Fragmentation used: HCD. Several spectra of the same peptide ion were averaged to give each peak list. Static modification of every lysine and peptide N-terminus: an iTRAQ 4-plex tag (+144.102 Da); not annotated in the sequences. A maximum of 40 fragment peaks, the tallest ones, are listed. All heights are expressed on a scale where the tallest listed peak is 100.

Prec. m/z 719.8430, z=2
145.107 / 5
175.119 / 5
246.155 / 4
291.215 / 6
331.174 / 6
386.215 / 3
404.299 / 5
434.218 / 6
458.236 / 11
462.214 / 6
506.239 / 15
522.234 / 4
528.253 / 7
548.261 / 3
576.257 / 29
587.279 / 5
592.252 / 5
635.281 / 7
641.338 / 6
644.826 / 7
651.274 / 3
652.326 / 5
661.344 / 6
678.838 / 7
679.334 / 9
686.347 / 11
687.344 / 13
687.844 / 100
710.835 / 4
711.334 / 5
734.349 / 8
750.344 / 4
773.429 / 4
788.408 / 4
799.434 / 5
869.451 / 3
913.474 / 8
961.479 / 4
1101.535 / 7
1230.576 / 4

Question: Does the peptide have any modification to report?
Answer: Yes. Reportable: oxidation on M9.

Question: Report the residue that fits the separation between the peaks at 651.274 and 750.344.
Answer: The two peaks differ by 99.070; this matches valine (V), residue mass 99.068.

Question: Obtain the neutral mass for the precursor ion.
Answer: The expression (m/z − 1.00728) × 2 evaluates to 1437.671 Da.

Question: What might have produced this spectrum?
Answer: EGMNIVEAM[Oxidation]ER
P(correct): 85%
Other possibilities: EGM[Oxidation]NIVEAMER - 10%

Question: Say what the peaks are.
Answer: {"687.84": "p-CH4SO 2+", "576.26": "b4", "686.35": "y6-CH4SO", "458.24": "y4-CH4SO", "913.47": "y8-CH4SO", "1101.54": "y10-CH4SO", "434.22": "a3", "331.17": "b2", "462.21": "b3", "711.33": "p-NH3 2+", "175.12": "y1", "145.11": "cleaved tag", "799.43": "y7-CH4SO", "587.28": "y5-CH4SO", "750.34": "y6", "788.41": "b6", "710.84": "p-H2O 2+", "246.16": "a1", "522.23": "y4", "651.27": "y5", "548.26": "a4"}

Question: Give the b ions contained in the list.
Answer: b2, b3, b4 and b6.

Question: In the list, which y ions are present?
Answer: y1, y4, y5 and y6.